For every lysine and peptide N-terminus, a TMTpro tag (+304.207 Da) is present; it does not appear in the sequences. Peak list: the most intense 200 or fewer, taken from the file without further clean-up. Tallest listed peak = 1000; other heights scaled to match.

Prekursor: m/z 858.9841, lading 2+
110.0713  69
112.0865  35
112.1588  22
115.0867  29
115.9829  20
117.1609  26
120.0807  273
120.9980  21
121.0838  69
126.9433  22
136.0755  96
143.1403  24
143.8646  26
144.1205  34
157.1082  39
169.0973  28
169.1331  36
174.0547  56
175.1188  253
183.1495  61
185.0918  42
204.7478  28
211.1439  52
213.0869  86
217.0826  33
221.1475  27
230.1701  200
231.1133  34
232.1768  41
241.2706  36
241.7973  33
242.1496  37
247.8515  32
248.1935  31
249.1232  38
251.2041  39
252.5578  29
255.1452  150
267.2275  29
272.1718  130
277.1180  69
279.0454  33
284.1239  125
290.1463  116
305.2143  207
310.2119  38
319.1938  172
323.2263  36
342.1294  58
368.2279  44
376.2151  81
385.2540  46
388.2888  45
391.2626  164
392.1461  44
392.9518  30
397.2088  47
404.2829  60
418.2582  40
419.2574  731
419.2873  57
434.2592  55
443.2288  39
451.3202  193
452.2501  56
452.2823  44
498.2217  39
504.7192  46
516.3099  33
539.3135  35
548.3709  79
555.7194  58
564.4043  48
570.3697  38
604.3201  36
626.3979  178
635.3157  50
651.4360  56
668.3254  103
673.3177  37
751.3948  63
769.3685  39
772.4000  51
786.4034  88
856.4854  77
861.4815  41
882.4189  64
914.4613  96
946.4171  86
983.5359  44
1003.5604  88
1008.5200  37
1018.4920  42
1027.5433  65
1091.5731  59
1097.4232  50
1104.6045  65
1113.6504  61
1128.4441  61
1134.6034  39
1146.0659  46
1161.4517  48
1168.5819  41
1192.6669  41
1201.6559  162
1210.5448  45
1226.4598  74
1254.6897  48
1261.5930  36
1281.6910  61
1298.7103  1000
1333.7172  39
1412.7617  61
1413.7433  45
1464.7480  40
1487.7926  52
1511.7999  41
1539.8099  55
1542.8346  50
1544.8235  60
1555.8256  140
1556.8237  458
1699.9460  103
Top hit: NPPTFTELQLPR (confidence 99%)
Modifications: only the fixed ones | Chemical formula: C72[13C]7H126N18[15N]2O22 | Calculated monoisotopic mass: 1715.9531 Da | Explained intensity: 41% | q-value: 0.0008 | Protein: 2',5'-phosphodiesterase 12 (Pde12, Q3TIU4) | Observed mass: 1715.954 Da | Order taken from the database: T6-E7, L8-Q9
Assignments: imm(R-NH3) 112.0865 | imm(F) 120.0807 | imm(F) M+1 121.0838 | y1-H2O 157.1082 | y1 175.1188 | y2-NH3 255.1452 | y2 272.1718 | intact tag 305.2143 | y3-NH3 368.2279 | y3 385.2540 | a1 391.2626 | b1 419.2574 | internal PPTF 443.2288 | b2 516.3099 | y5 626.3979 | internal PPTFTE 673.3177 | y7 856.4854 | b5 861.4815 | y8 1003.5604 | b7 1091.5731 | y9 1104.6045 | y10 1201.6559 | y11-NH3 1281.6910 | y11 1298.7103 | b11 1542.8346

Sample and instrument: Organism(s): Mus musculus. Experimental condition: strain: C57BL/6J; genotype: wild type; mixed in run: ages 6, 15, 24 and 30 months. Digestion enzyme: trypsin. For these measurements the instrument was Orbitrap Fusion Lumos.